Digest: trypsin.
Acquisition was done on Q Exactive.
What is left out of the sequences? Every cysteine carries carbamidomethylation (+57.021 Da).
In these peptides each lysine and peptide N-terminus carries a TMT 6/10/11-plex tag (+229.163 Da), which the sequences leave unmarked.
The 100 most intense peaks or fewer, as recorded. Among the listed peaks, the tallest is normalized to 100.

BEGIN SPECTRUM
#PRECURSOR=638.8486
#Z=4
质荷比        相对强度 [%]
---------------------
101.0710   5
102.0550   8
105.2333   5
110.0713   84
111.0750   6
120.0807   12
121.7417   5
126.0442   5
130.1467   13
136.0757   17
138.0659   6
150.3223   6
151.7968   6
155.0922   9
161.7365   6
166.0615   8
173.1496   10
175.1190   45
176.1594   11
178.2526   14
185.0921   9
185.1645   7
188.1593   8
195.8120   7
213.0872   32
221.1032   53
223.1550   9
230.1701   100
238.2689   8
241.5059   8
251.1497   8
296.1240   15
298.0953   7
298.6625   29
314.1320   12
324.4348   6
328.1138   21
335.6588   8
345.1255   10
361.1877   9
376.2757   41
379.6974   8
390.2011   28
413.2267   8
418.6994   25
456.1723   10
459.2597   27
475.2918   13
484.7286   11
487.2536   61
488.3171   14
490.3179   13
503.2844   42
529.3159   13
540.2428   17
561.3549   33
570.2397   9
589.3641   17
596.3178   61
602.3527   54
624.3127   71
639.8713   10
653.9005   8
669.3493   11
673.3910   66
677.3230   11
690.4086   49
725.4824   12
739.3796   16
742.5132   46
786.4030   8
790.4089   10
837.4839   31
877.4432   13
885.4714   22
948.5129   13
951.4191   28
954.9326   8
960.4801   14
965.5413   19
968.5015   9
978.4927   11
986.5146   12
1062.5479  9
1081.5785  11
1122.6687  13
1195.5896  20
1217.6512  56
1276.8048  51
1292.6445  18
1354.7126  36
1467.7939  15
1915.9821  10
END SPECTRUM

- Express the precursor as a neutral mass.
  The calculation (m/z − 1.00728) × 4 returns 2551.365 Da.

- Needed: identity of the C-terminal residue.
  Arginine, symbol R.

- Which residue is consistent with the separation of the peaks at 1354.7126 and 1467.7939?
  With a residue mass of 113.0841, leucine or isoleucine (L/I) matches the gap of 113.0813.

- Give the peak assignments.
  cleaved tag 230.1701
imm. H 110.0713
b4+ 673.3910
y8+ 1217.6512
b3+ 602.3527
y4+ 742.5132
y1+ 175.1190
b2+ 503.2844
y9+ 1354.7126
b1+ 390.2011
b6+ 885.4714
b11-H2O++ 739.3796
int. PDT-H2O 296.1240
y10+ 1467.7939
y7++ 529.3159
tag reporter 130.1467
a2+ 475.2918
b7+ 986.5146
int. PDT 314.1320
y4-NH3+ 725.4824
y9-NH3++ 669.3493
b7-H2O+ 968.5015
imm. E 102.0550
imm. H iso1 111.0750

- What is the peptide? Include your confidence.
  CIVAPDTVIHCEGEPIKR
Estimated probability: 99%

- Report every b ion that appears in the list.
  b1, b2, b3, b4, b6 and b7.